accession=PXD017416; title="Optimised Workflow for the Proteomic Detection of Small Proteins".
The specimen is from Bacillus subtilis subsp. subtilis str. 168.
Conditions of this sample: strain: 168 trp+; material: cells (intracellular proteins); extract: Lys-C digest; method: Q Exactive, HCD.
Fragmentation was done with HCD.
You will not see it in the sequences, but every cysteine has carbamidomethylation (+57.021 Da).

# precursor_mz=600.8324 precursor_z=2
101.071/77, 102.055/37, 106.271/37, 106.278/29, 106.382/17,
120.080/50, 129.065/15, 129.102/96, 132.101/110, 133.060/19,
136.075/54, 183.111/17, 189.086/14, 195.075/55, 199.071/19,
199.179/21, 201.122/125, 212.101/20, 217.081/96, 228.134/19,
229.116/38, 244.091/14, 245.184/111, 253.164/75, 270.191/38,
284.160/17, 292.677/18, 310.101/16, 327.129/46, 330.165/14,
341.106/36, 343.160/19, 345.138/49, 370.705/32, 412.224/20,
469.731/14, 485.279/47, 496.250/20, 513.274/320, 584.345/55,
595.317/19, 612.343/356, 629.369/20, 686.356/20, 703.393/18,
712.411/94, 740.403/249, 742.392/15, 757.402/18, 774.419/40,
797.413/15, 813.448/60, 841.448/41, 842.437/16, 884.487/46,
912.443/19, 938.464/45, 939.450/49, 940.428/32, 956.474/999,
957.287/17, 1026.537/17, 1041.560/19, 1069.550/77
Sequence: IRNEVQTDLI (secure, 99%)
Modifications: none
Calculated monoisotopic mass: 1199.6510 Da
Mass error: -0.6 ppm
Matched intensity: 81%
Backbone bonds with an ion: 7 of 9
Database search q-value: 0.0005
Source protein: ATP synthase subunit delta (atpH, P37811)
Measured neutral mass: 1199.650 Da
Specificity: one end was not made by the enzyme
Annotation: immonium Q (101.071), immonium E (102.055), y1 (132.101), internal TD-CO (189.086), internal TD-H2O (199.071), internal EV-CO (201.122), internal TD (217.081), internal VQ (228.134), internal EV (229.116), internal NE (244.091), y2 (245.184), b2-NH3 (253.164), b2 (270.191), internal QTD-H2O (327.129), internal TDL (330.165), internal NEV (343.160), internal QTD (345.138), b6²⁺ (370.705), b7-H2O²⁺ (412.224), b8-H2O²⁺ (469.731), a4 (485.279), b4-NH3 (496.250), b4 (513.274), a5 (584.345), b5-NH3 (595.317), b5 (612.343), a6 (712.411), b6 (740.403), a7 (813.448), b7 (841.448), b8-H2O (938.464), b8-NH3 (939.450), b8 (956.474), a9 (1041.560), b9 (1069.550)